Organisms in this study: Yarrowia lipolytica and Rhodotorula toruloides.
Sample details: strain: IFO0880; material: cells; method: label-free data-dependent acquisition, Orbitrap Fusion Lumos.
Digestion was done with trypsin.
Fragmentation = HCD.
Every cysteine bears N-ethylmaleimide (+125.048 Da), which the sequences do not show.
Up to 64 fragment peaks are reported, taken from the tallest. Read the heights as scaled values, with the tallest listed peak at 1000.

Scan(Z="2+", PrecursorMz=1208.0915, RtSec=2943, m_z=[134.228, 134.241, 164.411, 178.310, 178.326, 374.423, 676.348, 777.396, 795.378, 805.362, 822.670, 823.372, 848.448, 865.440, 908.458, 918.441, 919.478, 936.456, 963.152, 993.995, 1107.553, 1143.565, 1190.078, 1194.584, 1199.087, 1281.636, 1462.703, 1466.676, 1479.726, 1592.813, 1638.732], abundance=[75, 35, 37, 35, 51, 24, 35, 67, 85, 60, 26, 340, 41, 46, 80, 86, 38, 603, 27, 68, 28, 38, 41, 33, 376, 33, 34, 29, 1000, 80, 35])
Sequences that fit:
- EWIEQHIPTSSSTAATNATTAAK: 0.99
Modifications: none | Formula: C103H163N29O38 | Theoretical neutral mass: 2414.1714 Da | Mass error: -1.2 ppm | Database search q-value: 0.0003 | From protein: Alpha/Beta hydrolase fold (FGENESH: predicted gene_11.33, A0A0K3CR43) | Location: 290-312 | Observed mass: 2414.168 Da
Assigned peaks: y8 at 777.396, y9 at 848.448, y10 at 919.478, y12 at 1107.553, y13 at 1194.584, y14 at 1281.636, y16 at 1479.726, y17 at 1592.813, y18++ at 865.440, y20++ at 993.995, y22++ at 1143.565, b6 at 823.372, b7 at 936.456, y16-NH3 at 1462.703, b6-H2O at 805.362, b7-H2O at 918.441, a6 at 795.378, a7 at 908.458, precursor-H2O++ at 1199.087